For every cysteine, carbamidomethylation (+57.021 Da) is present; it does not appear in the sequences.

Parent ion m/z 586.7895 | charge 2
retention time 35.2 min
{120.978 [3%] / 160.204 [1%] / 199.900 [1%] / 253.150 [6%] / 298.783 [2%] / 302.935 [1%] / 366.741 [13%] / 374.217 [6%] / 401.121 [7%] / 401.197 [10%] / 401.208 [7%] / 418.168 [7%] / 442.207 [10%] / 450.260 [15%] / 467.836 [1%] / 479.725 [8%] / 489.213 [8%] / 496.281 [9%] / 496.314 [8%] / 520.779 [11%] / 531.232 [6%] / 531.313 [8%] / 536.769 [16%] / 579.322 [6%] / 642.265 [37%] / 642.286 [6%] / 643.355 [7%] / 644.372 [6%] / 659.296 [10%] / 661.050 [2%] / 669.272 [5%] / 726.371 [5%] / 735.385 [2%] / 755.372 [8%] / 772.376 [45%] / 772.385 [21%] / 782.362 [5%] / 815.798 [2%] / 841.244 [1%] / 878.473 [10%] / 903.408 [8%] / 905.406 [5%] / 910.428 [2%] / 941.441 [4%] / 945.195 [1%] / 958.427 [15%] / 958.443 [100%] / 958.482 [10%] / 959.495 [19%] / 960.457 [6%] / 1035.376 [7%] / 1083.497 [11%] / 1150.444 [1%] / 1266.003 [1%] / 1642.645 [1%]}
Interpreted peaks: 531.232 [y(3)]; 659.296 [y(4)]; 772.376 [y(5)]; 958.443 [y(7)]; 479.725 [y(7) 2+]; 401.208 [b(4)]; 401.121 [y(2)-NH3]; 642.265 [y(4)-NH3]; 442.207 [y(6)-H2O 2+]; 496.281 [b(5)-H2O]
Call: TLGELQLY[+79.9663]R (confident, 99%)
Modifications: phosphorylation on Y8 | Mass error: +0.5 ppm | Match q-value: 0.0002

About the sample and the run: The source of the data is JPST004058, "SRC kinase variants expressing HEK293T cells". Biological source: Homo sapiens. Sample details: strain: HEK293T; material: cell lysate; extract: TiO2 phosphopeptide enrichment. Enzyme: trypsin.